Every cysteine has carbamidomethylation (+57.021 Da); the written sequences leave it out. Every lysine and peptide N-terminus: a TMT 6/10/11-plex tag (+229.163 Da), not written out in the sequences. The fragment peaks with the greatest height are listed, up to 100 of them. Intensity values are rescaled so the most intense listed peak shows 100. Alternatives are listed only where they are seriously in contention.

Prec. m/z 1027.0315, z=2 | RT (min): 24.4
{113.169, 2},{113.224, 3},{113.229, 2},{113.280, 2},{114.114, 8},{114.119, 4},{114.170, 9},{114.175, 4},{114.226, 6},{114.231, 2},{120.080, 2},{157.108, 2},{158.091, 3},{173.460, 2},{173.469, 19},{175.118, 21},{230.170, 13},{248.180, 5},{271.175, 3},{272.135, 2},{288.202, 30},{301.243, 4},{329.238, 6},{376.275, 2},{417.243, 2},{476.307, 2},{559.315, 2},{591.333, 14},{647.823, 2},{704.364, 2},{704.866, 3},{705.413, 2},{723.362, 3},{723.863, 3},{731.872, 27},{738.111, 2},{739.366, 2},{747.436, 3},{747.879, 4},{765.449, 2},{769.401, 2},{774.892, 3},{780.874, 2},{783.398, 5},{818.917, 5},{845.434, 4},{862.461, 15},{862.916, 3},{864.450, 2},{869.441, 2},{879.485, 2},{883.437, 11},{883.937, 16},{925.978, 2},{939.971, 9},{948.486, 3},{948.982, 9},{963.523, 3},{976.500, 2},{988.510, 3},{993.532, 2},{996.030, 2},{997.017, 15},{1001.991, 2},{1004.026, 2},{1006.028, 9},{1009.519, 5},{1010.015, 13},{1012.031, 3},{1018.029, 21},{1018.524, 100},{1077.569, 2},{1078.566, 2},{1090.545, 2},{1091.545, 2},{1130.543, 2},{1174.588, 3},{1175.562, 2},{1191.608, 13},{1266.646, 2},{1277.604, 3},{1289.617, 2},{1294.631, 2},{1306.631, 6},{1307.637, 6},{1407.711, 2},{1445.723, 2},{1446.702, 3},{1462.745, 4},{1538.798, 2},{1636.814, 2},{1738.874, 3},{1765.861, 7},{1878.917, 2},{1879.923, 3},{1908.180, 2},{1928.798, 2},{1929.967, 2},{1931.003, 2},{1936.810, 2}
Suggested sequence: VFDRDNNGFISAAELR [99%]
Elemental formula: C87[13C]4H142N25[15N]O28 | Error: -5.2 ppm | Intensity explained: 70% | Bonds covered: 14 of 15 | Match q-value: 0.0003 | From protein: Calmodulin (CTHT_0067840, G0SGW8) | Protein positions: 92-107 | Organism: Chaetomium thermophilum | Neutral mass: 2052.048 Da
Annotated peaks: immonium F 120.08, y(1)-18 157.11, y(1)-17 158.09, y(1) 175.12, cleaved tag 230.17, y(2)-17 271.18, int. DR 272.14, y(2) 288.20, a(1) 301.24, b(1) 329.24, y(3) 417.24, b(2) 476.31, y(5) 559.32, b(3) 591.33, b(9)^2 647.82, b(10)^2 704.36, b(10)^2 13C 704.87, y(13)-17^2 723.36, y(13)-17^2 13C 723.86, y(13)^2 731.87, b(11)-17^2 739.37, b(4) 747.44, b(11)^2 747.88, b(12)-17^2 774.89, y(14)-17^2 780.87, b(12)^2 783.40, b(13)^2 818.92, b(5)-17 845.43, b(5) 862.46, y(15)^2 862.92, b(14)^2 883.44, b(14)^2 13C 883.94, b(15)^2 939.97, y(9) 963.52, b(6) 976.50, p-18^2 1018.03, p-17^2 1018.52, y(10) 1077.57, y(10) 13C 1078.57, b(7) 1090.55, b(7) 13C 1091.55, b(8)-17 1130.54, y(11)-17 1174.59, y(11) 1191.61, a(9) 1266.65, b(9)-17 1277.60, y(12)-17 1289.62, b(9) 1294.63, y(12) 1306.63, y(12) 13C 1307.64, b(10) 1407.71, y(13)-17 1445.72, y(13) 1462.75, b(13) 1636.81, b(14) 1765.86

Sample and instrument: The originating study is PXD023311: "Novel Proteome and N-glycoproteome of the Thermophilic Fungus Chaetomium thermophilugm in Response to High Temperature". The analysed material came from Thermochaetoides thermophila. Conditions of this sample: strain: CGMCC 3.17990; material: mycelium; medium: CCM medium; time: 3 days growth; temperature: 30, 50 and 55 °C mixed in one TMT set; fraction: 4. The protease used was trypsin. Acquisition details: instrument Q Exactive Plus, fragmentation HCD.